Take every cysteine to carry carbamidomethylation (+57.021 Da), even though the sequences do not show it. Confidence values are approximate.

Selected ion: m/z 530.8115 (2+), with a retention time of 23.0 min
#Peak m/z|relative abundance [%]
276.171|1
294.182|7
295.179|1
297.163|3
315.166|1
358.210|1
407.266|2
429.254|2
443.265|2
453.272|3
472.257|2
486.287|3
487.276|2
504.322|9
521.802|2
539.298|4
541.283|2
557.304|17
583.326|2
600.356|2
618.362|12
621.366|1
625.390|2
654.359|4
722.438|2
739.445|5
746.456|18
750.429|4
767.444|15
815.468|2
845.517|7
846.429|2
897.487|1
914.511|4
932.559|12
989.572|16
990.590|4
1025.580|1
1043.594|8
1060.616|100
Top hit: AGSVKNPLFK (secure, 99%)
Mods: none; Error: +0.7 ppm; Observed mass: 1059.608 Da
Assignments: 276.17 y2-H2O, 294.18 y2, 315.17 b4, 358.21 PLF internal, 407.27 y3, 443.27 b5, 472.26 NPLF internal, 486.29 y9-H2O^2, 504.32 y4, 521.80 precursor-H2O^2, 539.30 b6-H2O, 557.30 b6, 618.36 y5, 654.36 b7, 739.45 a8, 746.46 y6, 767.44 b8, 845.52 y7, 897.49 b9-NH3, 914.51 b9, 932.56 y8, 989.57 y9, 1060.62 precursor

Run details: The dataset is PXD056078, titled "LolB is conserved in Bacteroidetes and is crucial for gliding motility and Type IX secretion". The sample was sourced from Flavobacterium johnsoniae. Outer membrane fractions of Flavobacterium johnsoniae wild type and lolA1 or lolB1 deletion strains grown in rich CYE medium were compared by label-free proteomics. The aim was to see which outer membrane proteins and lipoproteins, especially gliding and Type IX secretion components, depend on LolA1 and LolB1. Enzymatic digestion was performed using trypsin. What were the spectra measured on? timsTOF Pro.